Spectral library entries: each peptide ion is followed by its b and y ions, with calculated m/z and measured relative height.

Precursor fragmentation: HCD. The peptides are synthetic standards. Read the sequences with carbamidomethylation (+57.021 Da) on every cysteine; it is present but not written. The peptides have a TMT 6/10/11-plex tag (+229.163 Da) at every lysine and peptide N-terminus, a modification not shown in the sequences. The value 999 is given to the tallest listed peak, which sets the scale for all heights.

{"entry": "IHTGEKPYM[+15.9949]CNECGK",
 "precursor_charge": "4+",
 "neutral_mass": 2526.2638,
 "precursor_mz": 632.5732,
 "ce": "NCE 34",
 "ms2": [[240.660,30,"b2++"],[291.184,50,"b3++"],[297.168,70,"y3++"],[319.695,30,"b4++"],[343.254,100,"b1"],[375.566,180,"b6+++"],[376.276,140,"y1"],[384.216,90,"b5++"],[407.917,70,"b7+++"],[433.297,789,"y2"],[462.271,150,"b8+++"],[480.313,120,"b2"],[511.283,140,"b9+++"],[562.845,999,"b6++"],[564.627,40,"b10+++"],[593.328,539,"y3"],[602.641,60,"b11+++"],[611.371,30,"b7++"],[645.655,80,"b12+++"],[692.903,160,"b8++"],[702.301,10,"y9++"],[722.370,140,"y4"],[766.421,100,"b9++"],[767.425,80,"b5"],[836.413,30,"y5"],[846.436,10,"b10++"],[903.458,20,"b11++"],[967.979,20,"b12++"],[996.444,20,"y6"]]}

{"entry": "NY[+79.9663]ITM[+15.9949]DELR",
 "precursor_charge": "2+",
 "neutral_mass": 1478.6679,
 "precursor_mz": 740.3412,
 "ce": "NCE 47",
 "ms2": [[175.119,999,"y1"],[288.203,879,"y2"],[344.213,619,"b1"],[417.246,639,"y3"],[532.273,120,"y4"],[587.243,589,"b2"],[700.327,220,"b3"],[801.375,70,"b4"]]}

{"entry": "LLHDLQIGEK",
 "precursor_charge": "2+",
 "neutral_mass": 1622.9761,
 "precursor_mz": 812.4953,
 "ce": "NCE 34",
 "ms2": [[343.254,799,"b1"],[376.276,519,"y1"],[456.338,929,"b2"],[562.340,729,"y3"],[584.830,100,"y8++"],[593.397,290,"b3"],[675.424,400,"y4"],[708.424,999,"b4"],[803.482,480,"y5"],[821.508,220,"b5"],[916.567,569,"y6"],[949.567,390,"b6"],[1031.593,480,"y7"],[1062.651,320,"b7"],[1168.652,509,"y8"],[1248.715,110,"b9"],[1281.736,260,"y9"]]}

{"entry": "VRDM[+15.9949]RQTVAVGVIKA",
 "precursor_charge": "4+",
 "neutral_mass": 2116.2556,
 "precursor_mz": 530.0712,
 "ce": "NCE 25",
 "ms2": [[447.313,799,"y2"],[467.933,400,"b10+++"],[486.940,400,"b11+++"],[519.963,999,"b12+++"],[557.657,599,"b13+++"],[560.397,599,"y3"],[729.906,200,"b11++"],[779.440,400,"b12++"]]}

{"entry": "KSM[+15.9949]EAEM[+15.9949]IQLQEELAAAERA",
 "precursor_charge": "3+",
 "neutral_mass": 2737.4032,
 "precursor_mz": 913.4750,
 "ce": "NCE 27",
 "ms2": [[446.236,166,"y4"],[517.273,333,"y5"],[575.813,333,"b6++"],[588.310,333,"y6"],[649.330,500,"b7++"],[701.394,333,"y7"],[705.872,666,"b8++"],[769.902,999,"b9++"],[826.444,833,"b10++"],[830.437,333,"y8"],[890.473,500,"b11++"],[954.994,166,"b12++"],[959.479,500,"y9"],[1019.516,166,"b13++"],[1087.538,666,"y10"],[1200.622,500,"y11"],[1328.680,333,"y12"]]}

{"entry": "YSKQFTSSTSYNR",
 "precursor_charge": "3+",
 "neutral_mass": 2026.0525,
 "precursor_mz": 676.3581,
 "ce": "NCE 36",
 "ms2": [[175.119,999,"y1"],[289.162,100,"y2"],[393.234,450,"b1"],[419.265,400,"b3++"],[452.225,90,"y3"],[480.266,190,"b2"],[483.295,729,"b4++"],[539.257,170,"y4"],[556.829,599,"b5++"],[607.353,579,"b6++"],[640.305,150,"y5"],[650.869,460,"b7++"],[694.385,390,"b8++"],[727.337,270,"y6"],[744.909,390,"b9++"],[774.404,300,"y11++"],[788.425,529,"b10++"],[814.369,410,"y7"],[817.920,569,"y12++"],[869.956,100,"b11++"],[915.417,420,"y8"],[926.978,569,"b12++"],[1062.485,250,"y9"],[1190.544,130,"y10"]]}

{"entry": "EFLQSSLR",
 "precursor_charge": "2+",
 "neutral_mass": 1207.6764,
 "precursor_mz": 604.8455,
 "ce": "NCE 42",
 "ms2": [[175.119,999,"y1"],[288.203,120,"y2"],[359.213,599,"b1"],[375.235,90,"y3"],[462.267,100,"y4"],[506.281,849,"b2"],[590.326,150,"y5"],[619.365,719,"b3"],[703.410,120,"y6"],[747.424,360,"b4"],[834.456,180,"b5"],[850.478,320,"y7"],[921.488,120,"b6"]]}

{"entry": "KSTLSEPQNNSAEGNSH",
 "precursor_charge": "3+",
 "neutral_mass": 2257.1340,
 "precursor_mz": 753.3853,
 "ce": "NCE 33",
 "ms2": [[156.077,729,"y1"],[243.109,340,"y2"],[294.218,20,"b1++"],[337.734,10,"b2++"],[357.152,80,"y3"],[388.258,70,"b3++"],[414.173,320,"y4"],[444.800,130,"b4++"],[488.316,190,"b5++"],[543.216,110,"y5"],[552.837,999,"b6++"],[577.745,250,"y11++"],[587.428,40,"b1"],[601.363,140,"b7++"],[614.253,100,"y6"],[665.393,270,"b8++"],[701.285,100,"y7"],[722.414,220,"b9++"],[775.508,30,"b3"],[779.435,210,"b10++"],[815.328,70,"y8"],[822.951,230,"b11++"],[858.470,180,"b12++"],[888.592,70,"b4"],[922.991,270,"b13++"],[929.371,90,"y9"],[951.502,100,"b14++"],[975.624,60,"b5"],[1008.524,160,"b15++"],[1052.040,180,"b16++"],[1104.667,320,"b6"],[1154.482,180,"y11"],[1329.778,30,"b8"],[1370.557,20,"y13"]]}

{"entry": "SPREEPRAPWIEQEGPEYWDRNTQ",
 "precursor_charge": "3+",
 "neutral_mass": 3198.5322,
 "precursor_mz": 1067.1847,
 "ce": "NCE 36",
 "ms2": [[147.076,143,"y1"],[248.124,114,"y2"],[317.202,342,"b1"],[414.724,171,"b5++"],[518.268,999,"y4"],[541.301,371,"b7++"],[570.356,86,"b3"],[576.820,57,"b8++"],[633.295,114,"y5"],[699.399,171,"b4"],[718.386,86,"b10++"],[774.928,86,"b11++"],[819.374,143,"y6"],[828.441,714,"b5"],[839.449,400,"b12++"],[903.478,57,"b13++"],[925.494,29,"b6"],[968.000,371,"b14++"],[982.438,342,"y7"],[996.510,143,"b15++"],[1109.558,257,"b17++"],[1186.556,799,"y19++"],[1191.090,86,"b18++"],[1208.533,171,"y9"],[1251.078,57,"y20++"],[1265.555,428,"y10"],[1341.643,314,"b20++"],[1394.597,143,"y11"],[1522.656,114,"y12"],[1651.698,57,"y13"]]}

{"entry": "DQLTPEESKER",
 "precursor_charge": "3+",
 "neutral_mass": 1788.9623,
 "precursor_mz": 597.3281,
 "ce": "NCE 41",
 "ms2": [[175.119,999,"y1"],[304.162,50,"y2"],[345.197,669,"b1"],[374.729,360,"y4++"],[439.251,280,"y5++"],[473.256,959,"b2"],[552.298,380,"y7++"],[586.340,649,"b3"],[602.822,120,"y8++"],[687.387,559,"b4"],[723.393,220,"y10++"],[743.911,50,"b9++"],[748.451,110,"y4"],[808.433,210,"b10++"],[877.494,60,"y5"],[913.483,90,"b6"],[1103.589,320,"y7"],[1204.637,100,"y8"]]}

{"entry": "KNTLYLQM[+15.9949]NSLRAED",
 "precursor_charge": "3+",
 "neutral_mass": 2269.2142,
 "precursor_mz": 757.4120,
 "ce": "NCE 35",
 "ms2": [[294.218,50,"b1++"],[351.239,100,"b2++"],[401.763,516,"b3++"],[458.305,816,"b4++"],[490.226,50,"y4"],[539.837,999,"b5++"],[596.379,483,"b6++"],[603.310,50,"y5"],[660.408,366,"b7++"],[690.342,67,"y6"],[701.471,17,"b2"],[733.926,33,"b8++"],[804.385,133,"y7"],[915.603,67,"b4"],[951.420,50,"y8"],[1078.666,67,"b5"],[1191.750,33,"b6"],[1192.563,17,"y10"],[1355.626,17,"y11"]]}

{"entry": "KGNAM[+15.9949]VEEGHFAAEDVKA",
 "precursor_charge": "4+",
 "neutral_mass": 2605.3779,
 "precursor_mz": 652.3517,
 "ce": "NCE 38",
 "ms2": [[294.218,31,"b1++"],[379.750,51,"b3++"],[415.268,92,"b4++"],[447.313,449,"y2"],[488.786,173,"b5++"],[509.938,398,"b10+++"],[538.320,184,"b6++"],[546.381,479,"y3"],[558.961,143,"b11+++"],[582.640,153,"b12+++"],[587.428,31,"b1"],[602.842,265,"b7++"],[606.319,31,"b13+++"],[637.341,31,"y10++"],[649.333,31,"b14+++"],[661.408,347,"y4"],[667.363,326,"b8++"],[687.675,61,"b15+++"],[695.874,999,"b9++"],[764.403,153,"b10++"],[790.451,347,"y5"],[861.488,469,"y6"],[873.456,20,"b12++"],[932.525,428,"y7"],[1079.593,153,"y8"]]}

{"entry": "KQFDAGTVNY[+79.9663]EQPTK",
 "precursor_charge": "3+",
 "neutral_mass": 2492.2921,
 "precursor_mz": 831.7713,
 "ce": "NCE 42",
 "ms2": [[287.692,40,"y3++"],[294.218,20,"b1++"],[358.247,70,"b2++"],[376.276,500,"y1"],[431.781,60,"b3++"],[477.323,280,"y2"],[489.295,869,"b4++"],[524.813,120,"b5++"],[553.324,370,"b6++"],[574.376,999,"y3"],[587.428,150,"b1"],[603.848,420,"b7++"],[653.382,130,"b8++"],[702.435,100,"y4"],[710.403,240,"b9++"],[715.487,50,"b2"],[831.477,80,"y5"],[831.918,60,"b10++"],[862.555,30,"b3"],[977.582,160,"b4"],[1048.619,30,"b5"],[1105.641,60,"b6"],[1206.688,60,"b7"]]}